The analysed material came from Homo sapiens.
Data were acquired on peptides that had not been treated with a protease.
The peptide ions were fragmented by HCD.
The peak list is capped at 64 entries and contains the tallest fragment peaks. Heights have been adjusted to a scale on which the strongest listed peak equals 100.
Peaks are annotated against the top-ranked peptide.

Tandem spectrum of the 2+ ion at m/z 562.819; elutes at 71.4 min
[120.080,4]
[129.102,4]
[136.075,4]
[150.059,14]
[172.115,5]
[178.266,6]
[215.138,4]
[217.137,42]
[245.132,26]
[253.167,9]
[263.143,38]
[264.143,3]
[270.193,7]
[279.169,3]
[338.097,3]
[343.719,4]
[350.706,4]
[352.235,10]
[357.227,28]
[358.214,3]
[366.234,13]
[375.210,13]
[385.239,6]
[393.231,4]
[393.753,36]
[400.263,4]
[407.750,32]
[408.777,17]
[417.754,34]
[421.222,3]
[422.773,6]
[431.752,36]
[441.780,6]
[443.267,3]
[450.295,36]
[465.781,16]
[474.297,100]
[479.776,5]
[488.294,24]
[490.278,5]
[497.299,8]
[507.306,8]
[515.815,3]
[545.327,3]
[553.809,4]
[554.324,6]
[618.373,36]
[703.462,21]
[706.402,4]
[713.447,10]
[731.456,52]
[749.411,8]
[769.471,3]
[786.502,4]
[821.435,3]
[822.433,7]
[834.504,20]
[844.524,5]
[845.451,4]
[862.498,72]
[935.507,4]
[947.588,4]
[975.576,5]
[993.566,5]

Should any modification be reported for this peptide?
Negative.

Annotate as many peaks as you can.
[(150.06, "y1 +M"), (263.14, "y2 +I"), (270.19, "b2 +LR"), (490.28, "b4 +YG"), (618.37, "b5 +K"), (731.46, "b6 +I"), (366.23, "b6(2+)"), (862.50, "b7 +M"), (431.75, "b7(2+)"), (975.58, "b8 +I"), (488.29, "b8(2+)"), (245.13, "y2-H2O"), (253.17, "b2-NH3"), (713.45, "b6-H2O"), (357.23, "b6-H2O(2+)"), (479.78, "b8-NH3(2+)"), (703.46, "a6"), (834.50, "a7"), (947.59, "a8"), (358.21, "internal-IMI"), (136.08, "imm Y")]

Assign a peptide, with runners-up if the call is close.
LRYGKIMIM (prob. 99%)

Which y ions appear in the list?
y1 and y2.

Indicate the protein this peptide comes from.
DNA topoisomerase 2-alpha (TOP2A, P11388), residues 531 to 539; it is shared, with other genes numbering 1.

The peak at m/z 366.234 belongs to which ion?
Peak m/z 366.234 -> b6(2+): the first 6 residues (LRYGKI), charge 2+.